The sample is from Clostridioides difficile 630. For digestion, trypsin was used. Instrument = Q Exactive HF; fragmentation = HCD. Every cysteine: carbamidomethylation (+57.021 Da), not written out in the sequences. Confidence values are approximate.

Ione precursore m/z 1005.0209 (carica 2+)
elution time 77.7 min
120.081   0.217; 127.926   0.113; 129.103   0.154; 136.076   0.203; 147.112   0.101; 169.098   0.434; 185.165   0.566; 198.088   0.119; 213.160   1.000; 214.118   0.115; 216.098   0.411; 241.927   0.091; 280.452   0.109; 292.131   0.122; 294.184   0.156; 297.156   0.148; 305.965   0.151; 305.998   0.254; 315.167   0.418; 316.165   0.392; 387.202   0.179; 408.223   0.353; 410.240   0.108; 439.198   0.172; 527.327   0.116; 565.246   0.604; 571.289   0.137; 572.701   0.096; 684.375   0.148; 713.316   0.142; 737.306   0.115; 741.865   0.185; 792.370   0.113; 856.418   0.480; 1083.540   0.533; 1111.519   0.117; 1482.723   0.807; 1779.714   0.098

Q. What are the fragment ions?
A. 120.081 (immonium F) | 129.103 (y1-18) | 136.076 (immonium Y) | 147.112 (y1) | 185.165 (a2) | 198.088 (int(NT-18)) | 213.160 (b2) | 214.118 (int(VN)) | 216.098 (int(NT)) | 294.184 (y2) | 297.156 (int(VNT-18)) | 315.167 (int(VNT)) | 408.223 (y3) | 527.327 (b5) | 571.289 (y4) | 684.375 (y5) | 741.865 (y14^2) | 856.418 (y7) | 1083.540 (y10) | 1482.723 (y14)

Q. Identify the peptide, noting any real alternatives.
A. VLVNTPSSQGGIGDLYNFK
Confidence in the match: 99%
Other candidates: none close

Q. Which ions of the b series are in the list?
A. b2 and b5.

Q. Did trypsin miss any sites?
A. No site was missed.

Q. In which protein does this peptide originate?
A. Aldehyde-alcohol dehydrogenase (adhE, Q18D77), residues 410 to 428.

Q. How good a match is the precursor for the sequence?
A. Calc. m/z 1005.0206, error +0.3 ppm.